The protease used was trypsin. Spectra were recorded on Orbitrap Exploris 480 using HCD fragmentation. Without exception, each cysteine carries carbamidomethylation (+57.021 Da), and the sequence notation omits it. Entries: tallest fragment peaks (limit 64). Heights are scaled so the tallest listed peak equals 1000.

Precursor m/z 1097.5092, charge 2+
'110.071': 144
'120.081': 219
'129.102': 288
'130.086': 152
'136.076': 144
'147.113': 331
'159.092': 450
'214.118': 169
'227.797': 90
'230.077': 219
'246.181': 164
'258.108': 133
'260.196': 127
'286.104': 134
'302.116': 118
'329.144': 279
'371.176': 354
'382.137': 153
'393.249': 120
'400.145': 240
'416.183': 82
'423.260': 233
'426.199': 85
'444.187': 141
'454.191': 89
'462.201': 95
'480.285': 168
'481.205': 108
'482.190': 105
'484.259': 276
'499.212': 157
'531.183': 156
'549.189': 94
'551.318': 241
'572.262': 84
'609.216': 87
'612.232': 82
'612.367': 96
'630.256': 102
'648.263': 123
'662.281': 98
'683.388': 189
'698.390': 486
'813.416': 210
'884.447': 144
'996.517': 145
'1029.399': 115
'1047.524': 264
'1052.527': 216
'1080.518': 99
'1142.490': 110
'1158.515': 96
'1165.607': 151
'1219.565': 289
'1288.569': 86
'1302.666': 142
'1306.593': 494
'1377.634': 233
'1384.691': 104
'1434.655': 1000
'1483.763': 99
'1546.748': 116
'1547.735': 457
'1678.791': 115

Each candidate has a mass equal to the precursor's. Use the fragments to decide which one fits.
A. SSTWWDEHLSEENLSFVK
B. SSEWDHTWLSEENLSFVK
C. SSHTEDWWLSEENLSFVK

The answer is A, SSTWWDEHLSEENLSFVK.

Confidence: very strong, 99%
Matched peaks:
110.071  immonium H
120.081  immonium F
129.102  y1-H2O
130.086  y1-NH3
147.113  y1
159.092  immonium W
246.181  y2
258.108  b3-H2O
382.137  DEH internal
393.249  y3
444.187  b4-H2O
462.201  b4
480.285  y4
1029.399  b8
1052.527  y9
1142.490  b9
1165.607  y10
1302.666  y11
1546.748  y13